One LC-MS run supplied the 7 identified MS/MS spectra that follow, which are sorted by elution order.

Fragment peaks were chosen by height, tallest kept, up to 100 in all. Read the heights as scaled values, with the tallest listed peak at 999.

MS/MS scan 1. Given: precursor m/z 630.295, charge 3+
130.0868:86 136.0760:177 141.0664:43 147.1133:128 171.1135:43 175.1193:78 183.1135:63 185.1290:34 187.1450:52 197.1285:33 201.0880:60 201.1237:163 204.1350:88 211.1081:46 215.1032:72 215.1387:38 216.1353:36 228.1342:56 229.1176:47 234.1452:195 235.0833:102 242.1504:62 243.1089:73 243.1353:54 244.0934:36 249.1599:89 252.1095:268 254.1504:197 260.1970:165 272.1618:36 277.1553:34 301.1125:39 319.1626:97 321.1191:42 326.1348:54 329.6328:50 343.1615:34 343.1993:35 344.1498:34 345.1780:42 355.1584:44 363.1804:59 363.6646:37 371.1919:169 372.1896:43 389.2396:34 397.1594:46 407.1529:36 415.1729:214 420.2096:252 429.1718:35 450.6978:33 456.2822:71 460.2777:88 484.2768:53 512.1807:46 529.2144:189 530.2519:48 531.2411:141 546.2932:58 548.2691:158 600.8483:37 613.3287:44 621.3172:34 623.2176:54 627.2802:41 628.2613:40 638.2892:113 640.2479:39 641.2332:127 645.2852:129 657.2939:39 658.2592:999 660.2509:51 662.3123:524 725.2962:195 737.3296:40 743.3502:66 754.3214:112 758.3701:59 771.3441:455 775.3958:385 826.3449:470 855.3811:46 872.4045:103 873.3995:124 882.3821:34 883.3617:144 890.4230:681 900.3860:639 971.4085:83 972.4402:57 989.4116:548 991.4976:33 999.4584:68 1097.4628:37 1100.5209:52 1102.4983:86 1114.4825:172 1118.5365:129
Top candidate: NHYNELEVDLNQGESK (near certain, 99%)
Monoisotopic mass: 1887.8599 Da
Order not fixed by the main ion series: N1-H2, G13-E14
Interpreted peaks:
147.1133 → y(1)
234.1452 → y(2)
420.2096 → y(4)
548.2691 → y(5)
662.3123 → y(6)
775.3958 → y(7)
890.4230 → y(8)
1118.5365 → y(10)
252.1095 → b(2)
415.1729 → b(3)
529.2144 → b(4)
658.2592 → b(5)
329.6328 → b(5)++
771.3441 → b(6)
900.3860 → b(7)
450.6978 → b(7)++
999.4584 → b(8)
1114.4825 → b(9)
130.0868 → y(1)-NH3
216.1353 → y(2)-H2O
345.1780 → y(3)-H2O
531.2411 → y(5)-NH3
645.2852 → y(6)-NH3
758.3701 → y(7)-NH3
872.4045 → y(8)-H2O
873.3995 → y(8)-NH3
1100.5209 → y(10)-H2O
235.0833 → b(2)-NH3
397.1594 → b(3)-H2O
640.2479 → b(5)-H2O
641.2332 → b(5)-NH3
321.1191 → b(5)-NH3++
754.3214 → b(6)-NH3
882.3821 → b(7)-H2O
883.3617 → b(7)-NH3
1097.4628 → b(9)-NH3
743.3502 → a(6)
201.1237 → internal-EV-CO
211.1081 → internal-EV-H2O
215.1032 → internal-VD
215.1387 → internal-EL-CO
228.1342 → internal-LN
229.1176 → internal-EV
243.1089 → internal-NQ
243.1353 → internal-EL
244.0934 → internal-NE
343.1615 → internal-DLN
429.1718 → internal-NQGE
136.0760 → Imm-Y

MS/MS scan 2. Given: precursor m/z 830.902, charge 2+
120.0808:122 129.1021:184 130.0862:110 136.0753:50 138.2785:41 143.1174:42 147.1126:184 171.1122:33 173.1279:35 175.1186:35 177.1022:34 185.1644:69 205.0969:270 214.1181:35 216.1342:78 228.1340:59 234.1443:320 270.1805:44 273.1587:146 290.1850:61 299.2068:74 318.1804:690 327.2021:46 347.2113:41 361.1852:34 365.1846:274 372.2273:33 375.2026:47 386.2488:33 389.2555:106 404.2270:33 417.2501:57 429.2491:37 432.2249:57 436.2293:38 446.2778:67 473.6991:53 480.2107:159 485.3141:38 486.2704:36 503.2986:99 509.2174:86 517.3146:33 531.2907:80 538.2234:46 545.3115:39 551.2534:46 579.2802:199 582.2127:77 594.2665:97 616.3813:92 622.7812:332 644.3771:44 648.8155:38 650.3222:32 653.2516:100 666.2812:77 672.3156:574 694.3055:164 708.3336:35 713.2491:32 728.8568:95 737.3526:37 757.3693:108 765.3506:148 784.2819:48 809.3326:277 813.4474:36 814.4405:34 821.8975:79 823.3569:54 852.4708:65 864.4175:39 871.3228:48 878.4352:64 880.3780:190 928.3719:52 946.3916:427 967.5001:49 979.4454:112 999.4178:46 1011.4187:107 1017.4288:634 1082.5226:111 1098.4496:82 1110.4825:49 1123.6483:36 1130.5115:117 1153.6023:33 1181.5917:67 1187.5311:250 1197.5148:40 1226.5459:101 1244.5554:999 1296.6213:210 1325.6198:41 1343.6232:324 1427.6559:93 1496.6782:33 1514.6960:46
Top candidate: FGIVGGIAHDDVDMSK (near certain, 99%)
Monoisotopic mass: 1659.7927 Da
Order not fixed by the main ion series: none
Interpreted peaks:
147.1126 → y(1)
234.1443 → y(2)
365.1846 → y(3)
480.2107 → y(4)
579.2802 → y(5)
694.3055 → y(6)
809.3326 → y(7)
946.3916 → y(8)
473.6991 → y(8)++
1017.4288 → y(9)
509.2174 → y(9)++
1130.5115 → y(10)
1187.5311 → y(11)
594.2665 → y(11)++
1244.5554 → y(12)
622.7812 → y(12)++
1343.6232 → y(13)
672.3156 → y(13)++
728.8568 → y(14)++
757.3693 → y(15)++
205.0969 → b(2)
318.1804 → b(3)
417.2501 → b(4)
531.2907 → b(6)
644.3771 → b(7)
852.4708 → b(9)
967.5001 → b(10)
1082.5226 → b(11)
1181.5917 → b(12)
1296.6213 → b(13)
648.8155 → b(13)++
1427.6559 → b(14)
1514.6960 → b(15)
129.1021 → y(1)-H2O
130.0862 → y(1)-NH3
216.1342 → y(2)-H2O
999.4178 → y(9)-H2O
1226.5459 → y(12)-H2O
1325.6198 → y(13)-H2O
1496.6782 → b(15)-H2O
177.1022 → a(2)
290.1850 → a(3)
389.2555 → a(4)
503.2986 → a(6)
616.3813 → a(7)
1153.6023 → a(12)
821.8975 → p-H2O++
143.1174 → internal-GI-CO
171.1122 → internal-GI
214.1181 → internal-VGG
228.1340 → internal-GGI
270.1805 → internal-GIV
327.2021 → internal-GIVG
120.0808 → Imm-F

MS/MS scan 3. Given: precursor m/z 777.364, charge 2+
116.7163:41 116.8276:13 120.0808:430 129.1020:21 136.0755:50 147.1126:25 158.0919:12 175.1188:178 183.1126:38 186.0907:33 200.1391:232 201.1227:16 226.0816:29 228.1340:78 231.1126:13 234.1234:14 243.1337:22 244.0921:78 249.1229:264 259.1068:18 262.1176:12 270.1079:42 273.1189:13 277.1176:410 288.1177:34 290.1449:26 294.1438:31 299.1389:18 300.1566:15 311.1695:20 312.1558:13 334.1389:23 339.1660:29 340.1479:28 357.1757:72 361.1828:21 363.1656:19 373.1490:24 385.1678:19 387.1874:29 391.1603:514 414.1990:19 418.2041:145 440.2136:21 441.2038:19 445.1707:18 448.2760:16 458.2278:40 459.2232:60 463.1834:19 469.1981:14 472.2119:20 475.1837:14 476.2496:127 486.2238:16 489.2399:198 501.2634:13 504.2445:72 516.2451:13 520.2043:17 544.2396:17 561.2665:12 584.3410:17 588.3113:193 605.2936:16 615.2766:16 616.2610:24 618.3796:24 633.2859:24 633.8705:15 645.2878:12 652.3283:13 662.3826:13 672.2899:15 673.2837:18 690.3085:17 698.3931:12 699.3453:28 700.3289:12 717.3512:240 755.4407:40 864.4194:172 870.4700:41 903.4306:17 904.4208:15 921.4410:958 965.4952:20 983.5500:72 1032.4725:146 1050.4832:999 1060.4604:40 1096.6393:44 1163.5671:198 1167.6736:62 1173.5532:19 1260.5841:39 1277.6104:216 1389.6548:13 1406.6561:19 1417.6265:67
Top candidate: FENIEGFEVAGADR (near certain, 99%)
Monoisotopic mass: 1552.7158 Da
Order not fixed by the main ion series: none
Interpreted peaks:
175.1188 → y(1)
290.1449 → y(2)
361.1828 → y(3)
418.2041 → y(4)
489.2399 → y(5)
588.3113 → y(6)
717.3512 → y(7)
864.4194 → y(8)
921.4410 → y(9)
1050.4832 → y(10)
1163.5671 → y(11)
1277.6104 → y(12)
1406.6561 → y(13)
277.1176 → b(2)
391.1603 → b(3)
504.2445 → b(4)
633.2859 → b(5)
690.3085 → b(6)
158.0919 → y(1)-NH3
273.1189 → y(2)-NH3
472.2119 → y(5)-NH3
699.3453 → y(7)-H2O
700.3289 → y(7)-NH3
903.4306 → y(9)-H2O
904.4208 → y(9)-NH3
1032.4725 → y(10)-H2O
1260.5841 → y(12)-NH3
259.1068 → b(2)-H2O
373.1490 → b(3)-H2O
615.2766 → b(5)-H2O
616.2610 → b(5)-NH3
673.2837 → b(6)-NH3
249.1229 → a(2)
363.1656 → a(3)
476.2496 → a(4)
605.2936 → a(5)
200.1391 → internal-NI-CO
226.0816 → internal-EN-H2O
228.1340 → internal-NI
243.1337 → internal-IE
244.0921 → internal-EN
300.1566 → internal-IEG
334.1389 → internal-EGF
339.1660 → internal-ENI-H2O
357.1757 → internal-ENI
414.1990 → internal-NIEG
463.1834 → internal-EGFE
120.0808 → Imm-F
Probable co-eluting peptide: ASEVAILDHGISTLK [z=2] - y(1) 147.1126, b(3) 288.1177, b(4) 387.1874, y(4) 448.2760, y(6) 618.3796, y(7) 755.4407, y(8) 870.4700, y(9) 983.5500, y(10) 1096.6393, y(11) 1167.6736

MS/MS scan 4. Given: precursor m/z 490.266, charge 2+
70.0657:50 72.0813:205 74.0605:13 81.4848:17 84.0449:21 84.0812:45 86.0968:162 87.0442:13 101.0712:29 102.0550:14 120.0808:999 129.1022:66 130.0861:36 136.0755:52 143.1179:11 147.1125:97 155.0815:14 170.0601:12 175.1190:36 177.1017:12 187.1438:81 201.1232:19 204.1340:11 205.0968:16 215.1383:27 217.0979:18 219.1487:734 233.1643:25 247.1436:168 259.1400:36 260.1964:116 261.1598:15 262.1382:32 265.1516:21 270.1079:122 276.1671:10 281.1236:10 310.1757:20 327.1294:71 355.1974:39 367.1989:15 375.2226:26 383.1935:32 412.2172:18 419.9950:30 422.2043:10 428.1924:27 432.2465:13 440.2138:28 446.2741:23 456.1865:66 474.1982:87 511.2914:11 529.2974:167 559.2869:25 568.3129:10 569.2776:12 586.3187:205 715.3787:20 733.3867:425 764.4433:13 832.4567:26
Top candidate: FVFGPGDIK (near certain, 99%)
Monoisotopic mass: 978.5175 Da
Order not fixed by the main ion series: none
Interpreted peaks:
147.1125 → y(1)
260.1964 → y(2)
375.2226 → y(3)
432.2465 → y(4)
529.2974 → y(5)
265.1516 → y(5)++
586.3187 → y(6)
733.3867 → y(7)
367.1989 → y(7)++
832.4567 → y(8)
247.1436 → b(2)
129.1022 → y(1)-H2O
130.0861 → y(1)-NH3
511.2914 → y(5)-H2O
568.3129 → y(6)-H2O
715.3787 → y(7)-H2O
219.1487 → a(2)
155.0815 → internal-GP
177.1017 → internal-FG-CO
205.0968 → internal-FG
270.1079 → internal-PGD
327.1294 → internal-GPGD
383.1935 → internal-PGDI
70.0657 → Imm-P
72.0813 → Imm-V
84.0812 → Imm-K-NH3
86.0968 → Imm-L/I
120.0808 → Imm-F

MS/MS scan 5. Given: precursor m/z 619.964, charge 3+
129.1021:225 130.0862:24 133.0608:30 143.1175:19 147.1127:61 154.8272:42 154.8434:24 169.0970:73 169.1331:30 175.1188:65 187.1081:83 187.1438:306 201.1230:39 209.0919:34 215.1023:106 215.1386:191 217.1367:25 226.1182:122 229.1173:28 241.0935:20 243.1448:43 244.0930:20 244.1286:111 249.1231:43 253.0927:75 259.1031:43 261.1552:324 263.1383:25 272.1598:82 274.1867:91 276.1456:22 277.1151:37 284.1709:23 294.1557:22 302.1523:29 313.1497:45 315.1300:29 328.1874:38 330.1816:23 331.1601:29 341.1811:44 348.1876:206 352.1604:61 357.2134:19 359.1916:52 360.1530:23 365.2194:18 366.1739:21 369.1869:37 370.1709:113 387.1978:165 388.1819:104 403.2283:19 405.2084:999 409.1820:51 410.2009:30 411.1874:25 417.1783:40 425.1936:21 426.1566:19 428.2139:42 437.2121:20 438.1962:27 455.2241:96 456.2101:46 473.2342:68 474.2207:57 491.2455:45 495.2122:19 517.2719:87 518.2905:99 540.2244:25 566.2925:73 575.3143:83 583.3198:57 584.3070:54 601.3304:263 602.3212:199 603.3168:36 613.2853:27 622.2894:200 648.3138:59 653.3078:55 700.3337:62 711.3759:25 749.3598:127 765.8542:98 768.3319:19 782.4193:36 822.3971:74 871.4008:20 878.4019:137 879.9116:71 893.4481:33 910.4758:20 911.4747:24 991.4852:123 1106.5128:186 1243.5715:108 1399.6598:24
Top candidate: VDLMGVHDIETMNEVR (near certain, 99%)
Monoisotopic mass: 1856.8761 Da
Order not fixed by the main ion series: G5-V6
Interpreted peaks:
175.1188 → y(1)
274.1867 → y(2)
403.2283 → y(3)
517.2719 → y(4)
648.3138 → y(5)
749.3598 → y(6)
878.4019 → y(7)
991.4852 → y(8)
1106.5128 → y(9)
1243.5715 → y(10)
622.2894 → y(10)++
1399.6598 → y(12)
700.3337 → y(12)++
765.8542 → y(13)++
822.3971 → y(14)++
879.9116 → y(15)++
215.1023 → b(2)
328.1874 → b(3)
366.1739 → y(6)-H2O++
613.2853 → y(10)-H2O++
871.4008 → y(15)-NH3++
187.1081 → a(2)
294.1557 → internal-GVH
302.1523 → internal-LMG
352.1604 → internal-VHD
409.1820 → internal-GVHD
417.1783 → internal-DLMG
425.1936 → internal-MGVH

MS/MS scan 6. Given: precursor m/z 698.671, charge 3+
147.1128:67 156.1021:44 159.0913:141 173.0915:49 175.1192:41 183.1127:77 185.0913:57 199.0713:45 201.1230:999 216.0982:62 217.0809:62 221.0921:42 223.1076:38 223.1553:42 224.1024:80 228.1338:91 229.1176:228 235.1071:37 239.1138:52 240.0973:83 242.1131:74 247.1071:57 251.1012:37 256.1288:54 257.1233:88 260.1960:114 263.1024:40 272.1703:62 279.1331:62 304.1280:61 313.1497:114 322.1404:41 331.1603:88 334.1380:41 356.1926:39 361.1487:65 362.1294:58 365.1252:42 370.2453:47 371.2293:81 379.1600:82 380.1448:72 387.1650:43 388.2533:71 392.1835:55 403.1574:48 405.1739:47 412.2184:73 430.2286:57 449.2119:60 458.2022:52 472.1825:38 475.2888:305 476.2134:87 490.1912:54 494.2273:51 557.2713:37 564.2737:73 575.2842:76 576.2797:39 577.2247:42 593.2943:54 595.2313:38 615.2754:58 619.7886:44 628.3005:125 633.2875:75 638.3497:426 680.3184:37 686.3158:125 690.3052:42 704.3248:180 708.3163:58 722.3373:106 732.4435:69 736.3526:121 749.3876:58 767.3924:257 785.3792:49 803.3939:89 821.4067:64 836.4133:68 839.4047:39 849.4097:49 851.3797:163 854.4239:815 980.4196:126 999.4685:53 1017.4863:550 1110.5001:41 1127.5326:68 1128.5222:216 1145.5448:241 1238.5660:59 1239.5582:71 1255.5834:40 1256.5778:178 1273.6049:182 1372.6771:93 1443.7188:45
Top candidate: DLYGTTAVQQYSEYSQLK (near certain, 99%)
Monoisotopic mass: 2092.9953 Da
Order not fixed by the main ion series: D1-L2, G4-T6
Interpreted peaks:
147.1128 → y(1)
260.1960 → y(2)
388.2533 → y(3)
475.2888 → y(4)
638.3497 → y(5)
767.3924 → y(6)
854.4239 → y(7)
1017.4863 → y(8)
1145.5448 → y(9)
1273.6049 → y(10)
1372.6771 → y(11)
1443.7188 → y(12)
229.1176 → b(2)
392.1835 → b(3)
722.3373 → b(7)
821.4067 → b(8)
370.2453 → y(3)-H2O
371.2293 → y(3)-NH3
749.3876 → y(6)-H2O
836.4133 → y(7)-H2O
999.4685 → y(8)-H2O
1127.5326 → y(9)-H2O
1128.5222 → y(9)-NH3
564.2737 → y(9)-H2O++
1255.5834 → y(10)-H2O
1256.5778 → y(10)-NH3
628.3005 → y(10)-H2O++
633.2875 → b(6)-H2O
704.3248 → b(7)-H2O
803.3939 → b(8)-H2O
201.1230 → a(2)
173.0915 → internal-TA
199.0713 → internal-SE-H2O
216.0982 → internal-SQ
217.0809 → internal-SE
221.0921 → internal-YG
223.1076 → internal-YS-CO
228.1338 → internal-VQ
251.1012 → internal-YS
257.1233 → internal-QQ
304.1280 → internal-YGT-H2O
322.1404 → internal-YGT
331.1603 → internal-GTTA
356.1926 → internal-VQQ
361.1487 → internal-QYS-H2O
379.1600 → internal-QYS
380.1448 → internal-YSE

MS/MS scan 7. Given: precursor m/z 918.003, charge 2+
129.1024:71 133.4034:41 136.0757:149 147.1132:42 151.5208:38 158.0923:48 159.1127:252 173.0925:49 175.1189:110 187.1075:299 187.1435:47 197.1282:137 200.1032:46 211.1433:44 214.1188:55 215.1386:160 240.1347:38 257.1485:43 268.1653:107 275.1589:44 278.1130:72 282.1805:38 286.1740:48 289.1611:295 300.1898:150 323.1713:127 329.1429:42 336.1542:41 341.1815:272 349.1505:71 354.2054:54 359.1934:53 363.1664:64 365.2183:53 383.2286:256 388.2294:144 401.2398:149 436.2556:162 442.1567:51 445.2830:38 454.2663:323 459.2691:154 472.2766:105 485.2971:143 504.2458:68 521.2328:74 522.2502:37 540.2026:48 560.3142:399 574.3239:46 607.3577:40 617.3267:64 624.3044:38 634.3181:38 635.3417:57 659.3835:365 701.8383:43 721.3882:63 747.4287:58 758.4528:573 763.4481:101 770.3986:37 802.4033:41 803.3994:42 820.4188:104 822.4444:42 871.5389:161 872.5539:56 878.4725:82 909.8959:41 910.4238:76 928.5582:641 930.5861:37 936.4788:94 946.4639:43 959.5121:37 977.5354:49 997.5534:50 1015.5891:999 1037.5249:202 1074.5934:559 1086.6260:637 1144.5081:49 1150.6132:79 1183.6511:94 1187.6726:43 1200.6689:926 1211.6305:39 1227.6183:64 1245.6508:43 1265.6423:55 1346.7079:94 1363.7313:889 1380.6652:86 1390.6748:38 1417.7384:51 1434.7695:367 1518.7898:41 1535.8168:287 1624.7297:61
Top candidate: SVITAYNASGIVVTAVGGR (near certain, 99%)
Monoisotopic mass: 1833.9949 Da
Order not fixed by the main ion series: S1-V2
Interpreted peaks:
175.1189 → y(1)
289.1611 → y(3)
388.2294 → y(4)
459.2691 → y(5)
560.3142 → y(6)
659.3835 → y(7)
758.4528 → y(8)
871.5389 → y(9)
928.5582 → y(10)
1015.5891 → y(11)
1086.6260 → y(12)
1200.6689 → y(13)
1363.7313 → y(14)
1434.7695 → y(15)
1535.8168 → y(16)
187.1075 → b(2)
300.1898 → b(3)
401.2398 → b(4)
472.2766 → b(5)
635.3417 → b(6)
820.4188 → b(8)
158.0923 → y(1)-NH3
1183.6511 → y(13)-NH3
1346.7079 → y(14)-NH3
1417.7384 → y(15)-NH3
1518.7898 → y(16)-NH3
282.1805 → b(3)-H2O
383.2286 → b(4)-H2O
454.2663 → b(5)-H2O
617.3267 → b(6)-H2O
802.4033 → b(8)-H2O
803.3994 → b(8)-NH3
946.4639 → b(10)-H2O
159.1127 → a(2)
173.0925 → internal-TA
187.1435 → internal-IT-CO
197.1282 → internal-IT-H2O
214.1188 → internal-VGG
215.1386 → internal-IT
268.1653 → internal-ITA-H2O
278.1130 → internal-YN
286.1740 → internal-ITA
336.1542 → internal-TAY
349.1505 → internal-AYN
136.0757 → Imm-Y

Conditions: Organism of origin: Segatella baroniae B14. Prevotella bryantii B14 was grown anaerobically with or without monensin (ethanol vehicle control) and sampled over 72 h for label-free proteomics. The design compares monensin-treated and control cultures across time points, with triplicate cultures. Conditions of this sample: strain: B14; material: cells; medium: M2-B. The proteins were cleaved with trypsin. Spectra from Q Exactive HF, fragmentation method HCD.